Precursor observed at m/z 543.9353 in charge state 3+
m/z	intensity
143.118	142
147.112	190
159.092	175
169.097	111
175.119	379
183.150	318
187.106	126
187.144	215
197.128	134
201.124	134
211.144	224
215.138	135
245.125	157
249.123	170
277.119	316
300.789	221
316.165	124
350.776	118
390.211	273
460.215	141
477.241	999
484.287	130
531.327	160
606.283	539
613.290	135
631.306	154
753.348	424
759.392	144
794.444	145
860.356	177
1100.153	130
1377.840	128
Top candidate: APFSVEFVFESGSAR
Chance of being right: 99%
Mods: none
Calculated mass: 1628.7835 Da
Matched intensity: 53%
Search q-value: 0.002
Species: Rattus norvegicus
Ion assignments:
143.118	142	unknown
147.112	190	unknown
159.092	175	unknown
169.097	111	b2
175.119	379	y1
183.150	318	unknown
187.106	126	internal-SV
187.144	215	unknown
197.128	134	unknown
201.124	134	unknown
211.144	224	unknown
215.138	135	unknown
245.125	157	unknown
249.123	170	internal-EF-CO
277.119	316	internal-EF
300.789	221	unknown
316.165	124	b3
350.776	118	unknown
390.211	273	y4
460.215	141	y5-NH3
477.241	999	y5
484.287	130	unknown
531.327	160	unknown
606.283	539	y6
613.290	135	unknown
631.306	154	b6
753.348	424	y7
759.392	144	unknown
794.444	145	unknown
860.356	177	unknown
1100.153	130	unknown
1377.840	128	unknown

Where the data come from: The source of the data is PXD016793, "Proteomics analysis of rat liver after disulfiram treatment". The sample was prepared from Rattus norvegicus. Sample details: strain: Sprague-Dawley; material: liver; treatment: disulfiram; dose: 100 mg/kg body weight; medium: standard diet; time: 12 weeks. Protease: trypsin. The instrument in this experiment was Q Exactive; ions were fragmented by HCD.